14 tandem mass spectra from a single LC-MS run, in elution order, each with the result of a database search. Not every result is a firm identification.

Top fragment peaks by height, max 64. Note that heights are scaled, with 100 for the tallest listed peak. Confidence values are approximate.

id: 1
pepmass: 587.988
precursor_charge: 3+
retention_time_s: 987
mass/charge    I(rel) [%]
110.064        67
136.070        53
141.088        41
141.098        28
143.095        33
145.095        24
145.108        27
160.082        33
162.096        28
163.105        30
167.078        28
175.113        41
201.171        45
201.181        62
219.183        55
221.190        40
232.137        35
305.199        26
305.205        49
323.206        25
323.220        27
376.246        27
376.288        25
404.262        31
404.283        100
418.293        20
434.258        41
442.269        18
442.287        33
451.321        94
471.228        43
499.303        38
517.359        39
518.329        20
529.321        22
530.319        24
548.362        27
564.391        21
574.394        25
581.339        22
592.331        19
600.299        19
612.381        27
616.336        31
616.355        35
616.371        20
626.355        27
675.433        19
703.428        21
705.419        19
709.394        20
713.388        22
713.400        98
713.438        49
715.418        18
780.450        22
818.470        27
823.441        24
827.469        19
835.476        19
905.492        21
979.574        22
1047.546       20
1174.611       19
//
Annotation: 232.137 (y2), 376.288 (a1), 404.283 (b1), 442.269 (y4), 517.359 (b2), 574.394 (b3), 616.336 (y6), 675.433 (a4), 703.428 (b4), 713.388 (y7), 818.470 (b5), 1047.546 (b7)
Putative IDs:
- [+304.2054]-VLGEDDNPSSPIGR isolated at M+2 [95%]
- [+304.2054]-VLGEDDN[+0.9840]PSSPIGR isolated at M+1 [5%]

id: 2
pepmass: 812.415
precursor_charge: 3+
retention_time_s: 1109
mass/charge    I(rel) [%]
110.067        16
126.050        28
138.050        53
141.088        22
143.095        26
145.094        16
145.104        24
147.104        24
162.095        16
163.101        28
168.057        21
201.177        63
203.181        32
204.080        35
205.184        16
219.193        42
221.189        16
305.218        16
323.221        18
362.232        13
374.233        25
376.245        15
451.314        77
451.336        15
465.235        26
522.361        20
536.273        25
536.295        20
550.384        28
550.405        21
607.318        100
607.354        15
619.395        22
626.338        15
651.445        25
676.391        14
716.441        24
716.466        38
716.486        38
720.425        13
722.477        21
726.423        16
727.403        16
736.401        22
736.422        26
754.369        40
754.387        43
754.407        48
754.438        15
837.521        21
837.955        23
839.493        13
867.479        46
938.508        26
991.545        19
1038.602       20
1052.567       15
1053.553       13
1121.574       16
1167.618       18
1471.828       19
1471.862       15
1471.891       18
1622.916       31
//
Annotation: 451.314 (y1), 465.235 (b1), 536.273 (b2), 550.384 (y2), 607.318 (b3), 651.445 (y3), 722.477 (y4), 754.387 (b4), 867.479 (b5), 938.508 (b6), 1052.567 (b7)
Putative IDs:
- [+304.2054]-C[+57.0215]AAFLANDNDNSDATVK[+304.2054] isolated at M+1 [35%]
- [+304.2054]-C[+57.0215]AAFLANDN[+0.9840]DNSDATVK[+304.2054] [35%]
- [+304.2054]-C[+57.0215]AAFLANDNDN[+0.9840]SDATVK[+304.2054] [20%]
- [+304.2054]-C[+57.0215]AAFLAN[+0.9840]DNDNSDATVK[+304.2054] [5%]

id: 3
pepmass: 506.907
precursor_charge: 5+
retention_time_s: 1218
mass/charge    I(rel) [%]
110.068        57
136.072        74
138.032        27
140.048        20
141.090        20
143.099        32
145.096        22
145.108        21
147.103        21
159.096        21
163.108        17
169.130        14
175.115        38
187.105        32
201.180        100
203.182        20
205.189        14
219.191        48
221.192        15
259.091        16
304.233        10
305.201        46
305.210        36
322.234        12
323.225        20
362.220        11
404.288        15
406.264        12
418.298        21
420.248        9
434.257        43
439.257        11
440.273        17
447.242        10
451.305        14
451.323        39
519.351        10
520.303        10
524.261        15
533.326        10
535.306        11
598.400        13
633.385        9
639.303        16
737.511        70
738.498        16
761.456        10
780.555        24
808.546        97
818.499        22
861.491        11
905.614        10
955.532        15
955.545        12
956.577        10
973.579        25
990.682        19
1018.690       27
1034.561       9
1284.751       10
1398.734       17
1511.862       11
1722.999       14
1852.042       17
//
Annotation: 439.257 (int(PLID)), 451.323 (y1), 737.511 (b1), 761.456 (y3), 780.555 (a2), 808.546 (b2), 861.491 (y12++), 905.614 (b3), 955.532 (y5), 1018.690 (b4), 1398.734 (y9)
Putative IDs:
- [+304.2054]-K[+304.2054]APLIDVTQHGYFK[+304.2054] isolated at M+1 [95%]

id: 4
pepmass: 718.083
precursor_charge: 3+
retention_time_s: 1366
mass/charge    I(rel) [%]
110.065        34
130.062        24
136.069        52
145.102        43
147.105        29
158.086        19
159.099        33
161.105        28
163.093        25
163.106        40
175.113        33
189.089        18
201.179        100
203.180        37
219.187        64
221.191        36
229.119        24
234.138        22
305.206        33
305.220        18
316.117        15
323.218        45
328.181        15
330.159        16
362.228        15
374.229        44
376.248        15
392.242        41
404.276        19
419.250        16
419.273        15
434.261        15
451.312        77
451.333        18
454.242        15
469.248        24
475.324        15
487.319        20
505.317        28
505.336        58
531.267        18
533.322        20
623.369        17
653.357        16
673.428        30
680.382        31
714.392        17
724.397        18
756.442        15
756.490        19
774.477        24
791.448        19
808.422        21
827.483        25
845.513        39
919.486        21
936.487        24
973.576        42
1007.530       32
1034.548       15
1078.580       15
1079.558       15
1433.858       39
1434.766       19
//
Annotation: 469.248 (int(PATAQ)), 487.319 (b2-H2O), 505.336 (b2), 653.357 (y12++), 673.428 (b4), 680.382 (y6), 774.477 (b5), 845.513 (b6), 919.486 (y8-NH3), 973.576 (b7), 1007.530 (y9), 1078.580 (y10)
Putative IDs:
- [+304.2054]-SLPATAQVAAQQGTYLAR isolated at M+2 [99%]

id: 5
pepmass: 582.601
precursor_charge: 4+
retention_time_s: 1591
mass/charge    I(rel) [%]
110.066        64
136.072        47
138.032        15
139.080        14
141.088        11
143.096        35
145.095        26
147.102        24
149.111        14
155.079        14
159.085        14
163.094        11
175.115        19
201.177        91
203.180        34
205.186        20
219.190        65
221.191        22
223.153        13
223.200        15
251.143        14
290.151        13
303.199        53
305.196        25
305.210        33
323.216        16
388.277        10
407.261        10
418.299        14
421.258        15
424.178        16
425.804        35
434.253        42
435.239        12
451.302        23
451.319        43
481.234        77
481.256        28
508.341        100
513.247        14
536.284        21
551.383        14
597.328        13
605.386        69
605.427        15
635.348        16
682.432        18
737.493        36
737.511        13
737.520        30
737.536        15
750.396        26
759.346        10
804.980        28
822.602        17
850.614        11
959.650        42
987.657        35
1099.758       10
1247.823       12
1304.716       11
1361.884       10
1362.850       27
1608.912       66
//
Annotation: 303.199 (y3++), 425.804 (b2++), 451.319 (y1), 508.341 (y2), 513.247 (int(HLFD)), 605.386 (y3), 737.511 (b1), 822.602 (a2), 850.614 (b2), 959.650 (a3), 987.657 (b3), 1247.823 (b5), 1362.850 (b6), 1608.912 (b8)
Putative IDs:
- [+304.2054]-K[+304.2054]IHLFDMDIPGK[+304.2054] isolated at M+1 [99%]

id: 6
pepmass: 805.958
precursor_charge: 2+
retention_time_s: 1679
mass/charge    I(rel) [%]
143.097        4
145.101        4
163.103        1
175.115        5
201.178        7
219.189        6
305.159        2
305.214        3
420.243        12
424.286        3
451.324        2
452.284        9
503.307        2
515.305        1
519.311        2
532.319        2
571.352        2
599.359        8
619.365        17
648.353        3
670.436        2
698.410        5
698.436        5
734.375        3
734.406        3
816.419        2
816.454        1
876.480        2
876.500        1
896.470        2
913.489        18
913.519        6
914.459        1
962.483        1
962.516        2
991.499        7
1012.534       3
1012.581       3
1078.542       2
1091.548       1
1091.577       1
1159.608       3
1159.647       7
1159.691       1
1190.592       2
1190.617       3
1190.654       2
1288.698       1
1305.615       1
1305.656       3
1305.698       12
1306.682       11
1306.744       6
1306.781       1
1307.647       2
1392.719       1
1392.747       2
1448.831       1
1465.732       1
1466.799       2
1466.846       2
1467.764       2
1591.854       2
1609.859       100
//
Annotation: 305.214 (intact tag), 424.286 (a1), 452.284 (b1), 571.352 (a2), 599.359 (b2), 670.436 (a3), 698.410 (b3), 816.419 (y7), 913.489 (y8), 1012.534 (y9), 1159.608 (y10), 1305.698 (b9-H2O), 1306.682 (b9-NH3)
Putative IDs:
- [+304.2054]-FFVPPSEQSLR [45%]

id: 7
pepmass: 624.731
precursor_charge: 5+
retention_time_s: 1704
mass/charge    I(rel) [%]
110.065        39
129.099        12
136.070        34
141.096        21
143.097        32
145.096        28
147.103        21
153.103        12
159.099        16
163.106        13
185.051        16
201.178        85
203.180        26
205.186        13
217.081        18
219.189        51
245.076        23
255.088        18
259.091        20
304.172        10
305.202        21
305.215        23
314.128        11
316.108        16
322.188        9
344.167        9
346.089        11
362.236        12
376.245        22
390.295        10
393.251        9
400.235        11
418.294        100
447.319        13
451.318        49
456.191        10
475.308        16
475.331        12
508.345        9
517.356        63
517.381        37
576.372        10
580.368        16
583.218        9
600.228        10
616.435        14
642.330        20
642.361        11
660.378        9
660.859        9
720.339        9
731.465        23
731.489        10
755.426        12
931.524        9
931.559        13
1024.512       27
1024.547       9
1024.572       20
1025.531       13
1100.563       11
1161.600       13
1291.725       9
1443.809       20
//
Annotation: 305.215 (intact tag), 322.188 (int(ALH)), 346.089 (int(N[+0.9840]DD)), 390.295 (a1), 418.294 (b1), 451.318 (y1), 517.356 (b2), 580.368 (y2), 616.435 (b3), 731.465 (b4), 931.524 (b6), 1024.512 (y6), 1161.600 (y7)
Putative IDs:
- [+304.2054]-LVVDEAVN[+0.9840]DDNSVVALHPDTMEK[+304.2054] [35%]
- [+304.2054]-LVVDEAVNDDN[+0.9840]SVVALHPDTMEK[+304.2054] [30%]
- [+304.2054]-LVVDEAVNDDNSVVALHPDTMEK[+304.2054] isolated at M+1 [25%]

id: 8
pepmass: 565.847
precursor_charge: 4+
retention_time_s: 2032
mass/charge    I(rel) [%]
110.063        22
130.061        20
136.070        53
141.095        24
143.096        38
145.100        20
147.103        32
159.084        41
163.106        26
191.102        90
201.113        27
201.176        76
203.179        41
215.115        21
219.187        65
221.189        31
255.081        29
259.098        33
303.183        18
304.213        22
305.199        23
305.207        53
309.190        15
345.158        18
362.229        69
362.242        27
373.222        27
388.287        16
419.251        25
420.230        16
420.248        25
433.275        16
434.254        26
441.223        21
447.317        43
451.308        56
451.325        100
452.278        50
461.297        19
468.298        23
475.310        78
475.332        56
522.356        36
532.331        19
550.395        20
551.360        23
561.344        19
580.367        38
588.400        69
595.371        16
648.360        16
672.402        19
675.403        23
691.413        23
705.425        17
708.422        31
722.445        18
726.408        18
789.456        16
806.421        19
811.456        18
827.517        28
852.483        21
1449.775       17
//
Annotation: 362.229 (b1), 447.317 (a2), 451.325 (y1), 475.310 (b2), 561.344 (prec-NH3++++), 580.367 (y2), 588.400 (b3), 708.422 (y3)
Putative IDs:
- [+304.2054]-GLLPPTVISQQLQEK[+304.2054] isolated at M+1 [40%]
- [+304.2054]-GLLPPTVISQ[+0.9840]QLQEK[+304.2054] [10%]
- [+304.2054]-GLLPPTVISQQ[+0.9840]LQEK[+304.2054] [10%]

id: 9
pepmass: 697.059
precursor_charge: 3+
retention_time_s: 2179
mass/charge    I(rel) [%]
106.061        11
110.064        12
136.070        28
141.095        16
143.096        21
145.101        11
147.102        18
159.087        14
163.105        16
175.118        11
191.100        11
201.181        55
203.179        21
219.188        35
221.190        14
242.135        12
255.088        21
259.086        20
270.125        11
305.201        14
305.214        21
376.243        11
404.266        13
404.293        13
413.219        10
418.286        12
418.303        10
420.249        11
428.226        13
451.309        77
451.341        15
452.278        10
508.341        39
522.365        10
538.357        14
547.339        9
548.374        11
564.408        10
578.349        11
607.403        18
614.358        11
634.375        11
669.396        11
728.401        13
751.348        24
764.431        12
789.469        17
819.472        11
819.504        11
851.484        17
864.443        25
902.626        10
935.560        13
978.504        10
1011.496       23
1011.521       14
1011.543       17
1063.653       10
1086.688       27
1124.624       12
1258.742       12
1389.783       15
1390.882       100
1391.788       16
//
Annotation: 305.214 (intact tag), 508.341 (y2), 607.403 (y3), 669.396 (y9++), 751.348 (b4), 851.484 (y5), 1011.496 (b6)
Putative IDs:
- [+304.2054]-EDSDLFIIDEVGK[+304.2054] isolated at M+1 [70%]

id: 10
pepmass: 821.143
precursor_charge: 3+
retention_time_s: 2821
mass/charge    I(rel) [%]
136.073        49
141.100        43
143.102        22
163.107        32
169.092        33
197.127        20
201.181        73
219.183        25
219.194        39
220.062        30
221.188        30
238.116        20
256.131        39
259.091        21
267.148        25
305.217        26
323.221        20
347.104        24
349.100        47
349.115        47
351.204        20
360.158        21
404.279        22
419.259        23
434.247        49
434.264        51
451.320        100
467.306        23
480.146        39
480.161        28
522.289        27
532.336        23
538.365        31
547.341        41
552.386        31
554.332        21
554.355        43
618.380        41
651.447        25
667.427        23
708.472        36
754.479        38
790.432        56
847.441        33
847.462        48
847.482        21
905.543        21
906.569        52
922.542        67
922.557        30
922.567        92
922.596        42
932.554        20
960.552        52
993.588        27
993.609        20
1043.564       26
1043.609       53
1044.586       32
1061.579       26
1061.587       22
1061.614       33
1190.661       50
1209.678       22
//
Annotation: -
Putative IDs: unknown

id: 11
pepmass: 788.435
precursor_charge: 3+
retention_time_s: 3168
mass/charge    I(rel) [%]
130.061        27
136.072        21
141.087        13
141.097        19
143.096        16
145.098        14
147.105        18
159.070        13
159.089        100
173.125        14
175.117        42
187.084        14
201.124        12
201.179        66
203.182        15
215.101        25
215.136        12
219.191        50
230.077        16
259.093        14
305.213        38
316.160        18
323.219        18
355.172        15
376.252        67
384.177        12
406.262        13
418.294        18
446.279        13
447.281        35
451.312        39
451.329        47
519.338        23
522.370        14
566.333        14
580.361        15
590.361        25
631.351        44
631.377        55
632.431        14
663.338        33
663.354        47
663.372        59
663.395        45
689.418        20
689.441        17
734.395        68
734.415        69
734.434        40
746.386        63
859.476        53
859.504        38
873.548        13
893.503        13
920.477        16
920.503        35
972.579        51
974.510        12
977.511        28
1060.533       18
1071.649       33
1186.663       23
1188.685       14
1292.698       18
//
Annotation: 159.089 (Imm-W), 175.117 (y1), 305.213 (intact tag), 376.252 (b1), 446.279 (y4), 447.281 (b2), 631.351 (y6), 663.338 (y19+++), 663.354 (b4), 734.395 (b5), 746.386 (y7), 859.476 (y8), 920.477 (b6), 977.511 (b7), 1060.533 (b8-H2O), 1186.663 (y11)
Putative IDs:
- [+304.2054]-AATDAWGTVDVLIN[+0.9840]NAGITR [98%]

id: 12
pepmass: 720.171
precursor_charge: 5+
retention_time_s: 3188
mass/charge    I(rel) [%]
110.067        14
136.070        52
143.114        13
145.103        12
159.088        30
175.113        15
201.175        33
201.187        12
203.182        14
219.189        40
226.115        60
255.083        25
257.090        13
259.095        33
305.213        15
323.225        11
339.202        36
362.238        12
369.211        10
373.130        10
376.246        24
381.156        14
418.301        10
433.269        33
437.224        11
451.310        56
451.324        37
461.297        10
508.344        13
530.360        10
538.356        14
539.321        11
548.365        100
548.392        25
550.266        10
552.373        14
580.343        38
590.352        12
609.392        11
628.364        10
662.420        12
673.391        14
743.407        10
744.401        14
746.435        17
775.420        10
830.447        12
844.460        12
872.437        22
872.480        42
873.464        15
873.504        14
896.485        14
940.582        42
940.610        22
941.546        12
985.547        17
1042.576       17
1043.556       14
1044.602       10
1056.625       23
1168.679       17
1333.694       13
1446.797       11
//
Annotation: 305.213 (intact tag), 376.246 (b1), 433.269 (b2), 451.324 (y1), 530.360 (y2-H2O), 548.365 (y2), 580.343 (b3), 662.420 (y3), 743.407 (b4), 844.460 (a5), 872.437 (b5), 985.547 (b6), 1042.576 (b7)
Putative IDs:
- [+304.2054]-AGFYEIGIGAGLESMSTNAMGWDGDVNPK[+304.2054] isolated at M+1 [75%]
- [+304.2054]-AGFYEIGIGAGLESMSTN[+0.9840]AMGWDGDVNPK[+304.2054] [15%]

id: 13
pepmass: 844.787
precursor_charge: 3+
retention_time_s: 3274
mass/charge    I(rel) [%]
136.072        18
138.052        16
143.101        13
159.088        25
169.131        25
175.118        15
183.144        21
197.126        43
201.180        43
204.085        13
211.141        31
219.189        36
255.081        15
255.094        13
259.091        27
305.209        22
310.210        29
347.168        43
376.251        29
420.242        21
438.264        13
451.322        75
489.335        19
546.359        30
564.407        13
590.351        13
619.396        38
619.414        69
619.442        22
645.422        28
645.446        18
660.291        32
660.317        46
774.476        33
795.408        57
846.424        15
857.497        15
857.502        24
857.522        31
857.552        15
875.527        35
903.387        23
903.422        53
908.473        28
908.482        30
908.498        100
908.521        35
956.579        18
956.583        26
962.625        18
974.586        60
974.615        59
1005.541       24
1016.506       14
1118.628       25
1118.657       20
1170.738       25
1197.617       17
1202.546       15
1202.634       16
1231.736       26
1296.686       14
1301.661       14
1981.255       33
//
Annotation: 175.118 (y1), 347.168 (y3), 420.242 (b1), 660.291 (y6), 795.408 (b5), 903.387 (y8), 908.482 (b6), 1005.541 (b7), 1118.628 (b8), 1202.546 (y11)
Putative IDs:
- [+304.2054]-N[+0.9840]GFGNLPIIVGEIGWPTDGDR [98%]

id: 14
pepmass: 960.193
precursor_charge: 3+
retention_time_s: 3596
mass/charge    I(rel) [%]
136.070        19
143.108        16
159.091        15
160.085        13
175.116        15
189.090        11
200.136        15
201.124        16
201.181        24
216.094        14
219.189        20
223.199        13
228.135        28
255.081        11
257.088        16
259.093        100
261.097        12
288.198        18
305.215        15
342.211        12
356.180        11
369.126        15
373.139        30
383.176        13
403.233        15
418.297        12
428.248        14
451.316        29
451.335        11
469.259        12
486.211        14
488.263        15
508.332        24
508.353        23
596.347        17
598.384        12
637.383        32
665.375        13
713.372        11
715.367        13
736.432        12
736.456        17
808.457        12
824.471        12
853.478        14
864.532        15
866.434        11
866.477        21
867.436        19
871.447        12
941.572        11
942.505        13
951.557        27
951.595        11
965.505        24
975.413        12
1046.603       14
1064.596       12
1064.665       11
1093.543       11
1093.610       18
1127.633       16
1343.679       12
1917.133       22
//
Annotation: 200.136 (a2), 228.135 (b2), 305.215 (intact tag), 428.248 (b4), 451.316 (y1), 508.332 (y2), 596.347 (b6-H2O), 637.383 (y3), 736.456 (y4), 871.447 (b9), 942.505 (b10), 951.557 (y6), 1046.603 (y7-H2O)
Putative IDs:
- NILSSVGAEADDGMIDLLLSQVEGK[+304.2054] [90%]

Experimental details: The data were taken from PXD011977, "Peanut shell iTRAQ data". Sample species: Arachis hypogaea. Recorded for this sample: run type: fraction series; material: shell; extract: high-pH reversed-phase peptide fraction; itraq channels: mixed treatment conditions. Digestion: trypsin. Acquisition instrument: TripleTOF 5600.